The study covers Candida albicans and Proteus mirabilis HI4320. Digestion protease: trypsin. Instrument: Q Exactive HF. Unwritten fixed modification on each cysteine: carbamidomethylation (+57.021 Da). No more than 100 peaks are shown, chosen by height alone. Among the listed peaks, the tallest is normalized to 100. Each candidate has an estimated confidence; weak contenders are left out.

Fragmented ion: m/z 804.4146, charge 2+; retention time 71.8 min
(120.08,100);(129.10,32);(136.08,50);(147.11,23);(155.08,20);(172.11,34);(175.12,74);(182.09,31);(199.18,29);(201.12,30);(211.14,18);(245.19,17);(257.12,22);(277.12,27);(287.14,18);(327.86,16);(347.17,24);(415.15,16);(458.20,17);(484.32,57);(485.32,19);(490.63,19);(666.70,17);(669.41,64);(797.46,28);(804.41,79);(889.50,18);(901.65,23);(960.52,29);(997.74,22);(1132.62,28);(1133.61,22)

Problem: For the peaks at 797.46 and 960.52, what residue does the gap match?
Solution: The gap is 163.06, which matches tyrosine (Y), residue mass 163.06.

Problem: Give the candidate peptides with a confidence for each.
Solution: QAFETAYQGQPLVR
Conf.: 0.99

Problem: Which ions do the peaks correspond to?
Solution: 175.12 = y1 +R | 484.32 = y4 +PLV | 669.41 = y6 +GQ | 797.46 = y7 +Q | 960.52 = y8 +Y | 1132.62 = y10 +TA | 347.17 = b3 +QAF | 182.09 = b2-H2O | 458.20 = b4-H2O | 172.11 = a2 | 804.41 = precursor 2+ | 211.14 = int PL | 277.12 = int FE | 120.08 = F immonium | 136.08 = Y immonium | 485.32 = y4 iso1